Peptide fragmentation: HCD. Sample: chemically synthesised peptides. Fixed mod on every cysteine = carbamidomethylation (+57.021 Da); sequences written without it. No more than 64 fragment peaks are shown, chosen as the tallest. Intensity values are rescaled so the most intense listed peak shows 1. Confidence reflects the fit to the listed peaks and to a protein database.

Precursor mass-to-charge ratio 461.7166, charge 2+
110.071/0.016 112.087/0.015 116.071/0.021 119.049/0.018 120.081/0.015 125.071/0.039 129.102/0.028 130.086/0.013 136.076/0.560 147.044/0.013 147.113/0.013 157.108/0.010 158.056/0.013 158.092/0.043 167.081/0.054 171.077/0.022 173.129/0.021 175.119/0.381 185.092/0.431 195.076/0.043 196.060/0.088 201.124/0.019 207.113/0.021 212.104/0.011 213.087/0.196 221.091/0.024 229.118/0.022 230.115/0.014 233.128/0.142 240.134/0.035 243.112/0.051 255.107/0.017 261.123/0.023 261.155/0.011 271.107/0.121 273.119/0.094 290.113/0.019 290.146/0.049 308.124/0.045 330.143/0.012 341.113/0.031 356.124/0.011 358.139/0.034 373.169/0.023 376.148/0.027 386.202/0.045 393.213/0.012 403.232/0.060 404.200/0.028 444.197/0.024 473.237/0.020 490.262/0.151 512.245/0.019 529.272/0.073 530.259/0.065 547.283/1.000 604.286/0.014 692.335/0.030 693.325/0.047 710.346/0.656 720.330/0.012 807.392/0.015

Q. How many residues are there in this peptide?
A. Its length is 8 residues.

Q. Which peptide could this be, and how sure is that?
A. DPYGSLDR (99%)

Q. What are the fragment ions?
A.
547.283,y5
710.346,y6
136.076,imm Y
185.092,a2
175.119,y1
213.087,b2
490.262,y4
233.128,internal PY-28
273.119,y2-17
529.272,y5-18
530.259,y5-17
403.232,y3
290.146,y2
693.325,y6-17
386.202,y3-17
308.124,internal YGS
158.092,y1-17
195.076,b2-18
358.139,b3-18
692.335,y6-18
404.200,y7^2
376.148,b3
221.091,internal YG
261.123,internal PY
373.169,internal GSLD
229.118,internal LD
173.129,internal SL-28
473.237,y4-17
290.113,internal YGS-18
201.124,internal SL
807.392,y7
112.087,imm R-17
157.108,y1-18

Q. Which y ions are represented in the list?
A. y1, y2, y3, y4, y5, y6 and y7.